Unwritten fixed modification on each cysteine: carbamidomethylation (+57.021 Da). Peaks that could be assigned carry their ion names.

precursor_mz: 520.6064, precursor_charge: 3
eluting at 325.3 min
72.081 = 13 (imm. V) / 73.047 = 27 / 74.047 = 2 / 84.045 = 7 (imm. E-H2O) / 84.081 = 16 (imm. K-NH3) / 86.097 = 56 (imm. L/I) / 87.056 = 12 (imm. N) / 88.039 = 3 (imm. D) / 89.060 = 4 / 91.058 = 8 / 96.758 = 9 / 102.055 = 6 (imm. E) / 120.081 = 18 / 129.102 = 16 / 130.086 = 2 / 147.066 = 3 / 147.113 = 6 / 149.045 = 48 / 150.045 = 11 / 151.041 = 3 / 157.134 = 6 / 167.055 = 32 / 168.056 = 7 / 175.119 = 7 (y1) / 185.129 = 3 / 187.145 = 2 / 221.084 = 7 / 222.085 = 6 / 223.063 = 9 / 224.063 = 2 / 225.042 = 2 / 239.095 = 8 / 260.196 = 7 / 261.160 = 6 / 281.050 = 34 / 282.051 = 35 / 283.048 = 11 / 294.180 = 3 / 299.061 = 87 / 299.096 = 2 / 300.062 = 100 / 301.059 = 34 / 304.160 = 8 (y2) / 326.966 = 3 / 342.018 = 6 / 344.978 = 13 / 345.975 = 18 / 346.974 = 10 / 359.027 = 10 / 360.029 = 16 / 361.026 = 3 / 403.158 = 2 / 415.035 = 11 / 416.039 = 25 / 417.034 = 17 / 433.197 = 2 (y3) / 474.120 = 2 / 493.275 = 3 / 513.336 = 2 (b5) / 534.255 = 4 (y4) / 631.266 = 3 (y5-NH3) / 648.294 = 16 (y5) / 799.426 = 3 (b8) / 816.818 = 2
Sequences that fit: {"KVATLDNGLNTEER": "90%"}
Modified residues: none
Formula: C64H110N20O25
Calculated mass: 1558.7951 Da
Matched intensity: 18%
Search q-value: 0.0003
Source protein: 14-3-3 protein epsilon (TRIADDRAFT_63383, B3S6H3)
Protein positions: 29-42
Observed mass: 1558.797 Da

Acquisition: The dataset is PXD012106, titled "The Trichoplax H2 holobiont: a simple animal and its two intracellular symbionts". Sample species: Trichoplax sp. H2. Recorded for this sample: material: whole animals. Protease used: trypsin. Instrument: Q Exactive, HCD.